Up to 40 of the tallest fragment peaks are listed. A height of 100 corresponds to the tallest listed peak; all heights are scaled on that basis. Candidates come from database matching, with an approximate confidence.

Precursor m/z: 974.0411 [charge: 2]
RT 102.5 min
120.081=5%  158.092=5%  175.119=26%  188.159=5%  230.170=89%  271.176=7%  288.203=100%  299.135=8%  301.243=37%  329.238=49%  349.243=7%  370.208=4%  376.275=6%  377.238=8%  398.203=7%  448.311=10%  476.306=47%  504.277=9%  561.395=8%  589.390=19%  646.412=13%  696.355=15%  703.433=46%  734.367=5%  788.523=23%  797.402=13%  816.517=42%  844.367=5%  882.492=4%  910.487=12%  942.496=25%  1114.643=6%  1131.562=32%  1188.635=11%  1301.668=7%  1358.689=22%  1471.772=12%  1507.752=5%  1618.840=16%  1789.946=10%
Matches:
- (+229.16)-VFLGGLPSNVTETDLR, probability 0.99
Mods: a TMT 6/10/11-plex tag on the N-terminus | Calculated monoisotopic mass: 1946.0676 Da | Explained intensity: 83% | Observed mass: 1946.068 Da
Fragment ions:
120.081=5%[imm(F)]  158.092=5%[y1-NH3+]  175.119=26%[y1+]  188.159=5%[unassigned]  230.170=89%[whole tag]  271.176=7%[y2-NH3+]  288.203=100%[y2+]  299.135=8%[int. PSN]  301.243=37%[a1+]  329.238=49%[b1+]  349.243=7%[unassigned]  370.208=4%[unassigned]  376.275=6%[unassigned]  377.238=8%[unassigned]  398.203=7%[int. PSNV]  448.311=10%[a2+]  476.306=47%[b2+]  504.277=9%[y4+]  561.395=8%[a3+]  589.390=19%[b3+]  646.412=13%[b4+]  696.355=15%[unassigned]  703.433=46%[b5+]  734.367=5%[y6+]  788.523=23%[a6+]  797.402=13%[unassigned]  816.517=42%[b6+]  844.367=5%[unassigned]  882.492=4%[unassigned]  910.487=12%[unassigned]  942.496=25%[unassigned]  1114.643=6%[b9+]  1131.562=32%[y10+]  1188.635=11%[unassigned]  1301.668=7%[y12+]  1358.689=22%[y13+]  1471.772=12%[y14+]  1507.752=5%[unassigned]  1618.840=16%[y15+]  1789.946=10%[unassigned]

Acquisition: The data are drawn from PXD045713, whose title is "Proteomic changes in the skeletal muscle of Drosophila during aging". Taxonomy: Drosophila melanogaster. Sample details: run type: fraction series; strain: w1118; material: thorax (skeletal muscle), male; mixed conditions: age 1 week and 8 weeks; fraction: 10. Peptides were produced with trypsin as the protease. The fragmentation method was HCD, and the measurements were made on Orbitrap Fusion.